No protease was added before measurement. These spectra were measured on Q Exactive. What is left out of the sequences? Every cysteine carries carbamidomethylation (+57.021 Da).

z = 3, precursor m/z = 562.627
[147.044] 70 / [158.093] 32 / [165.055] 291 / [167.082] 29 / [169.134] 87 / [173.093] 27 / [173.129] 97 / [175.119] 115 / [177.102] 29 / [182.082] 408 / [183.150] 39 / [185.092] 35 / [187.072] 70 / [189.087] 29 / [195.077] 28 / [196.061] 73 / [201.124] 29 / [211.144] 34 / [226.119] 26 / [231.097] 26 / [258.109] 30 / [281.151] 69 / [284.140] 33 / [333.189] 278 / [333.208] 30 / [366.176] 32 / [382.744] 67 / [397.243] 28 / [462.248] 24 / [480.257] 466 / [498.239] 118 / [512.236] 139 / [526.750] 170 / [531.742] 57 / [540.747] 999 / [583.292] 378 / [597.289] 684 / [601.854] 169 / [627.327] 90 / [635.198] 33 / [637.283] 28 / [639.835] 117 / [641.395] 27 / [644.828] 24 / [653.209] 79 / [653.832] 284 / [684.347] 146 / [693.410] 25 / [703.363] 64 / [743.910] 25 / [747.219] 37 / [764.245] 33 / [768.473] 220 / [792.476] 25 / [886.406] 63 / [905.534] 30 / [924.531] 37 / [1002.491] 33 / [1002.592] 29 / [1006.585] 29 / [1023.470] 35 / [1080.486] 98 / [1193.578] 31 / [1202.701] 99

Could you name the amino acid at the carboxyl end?
Tyrosine, i.e. Y.

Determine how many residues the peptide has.
Residue count: 15.

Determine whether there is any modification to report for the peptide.
No modifications to list.

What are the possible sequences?
- TSSYYRGAHGIIVVY	99%

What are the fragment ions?
182.08,y1
281.15,y2
189.09,b2
886.41,b8
1023.47,b9
512.24,b9^2
1080.49,b10
540.75,b10^2
1193.58,b11
597.29,b11^2
653.83,b12^2
703.36,b13^2
258.11,b3-H2O
531.74,b10-H2O^2
644.83,b12-H2O^2

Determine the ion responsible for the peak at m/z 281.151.
m/z 281.151 is identified as y2, representing the last 2 residues (VY), charge 1+.

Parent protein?
Ras-related protein Rab-1A (Rab1a, P62821, Mus musculus), residues 77 to 91 (not unique: other genes encoding it, 1).

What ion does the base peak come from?
m/z 540.747 represents b10^2, namely the first 10 residues (TSSYYRGAHG), charge 2+.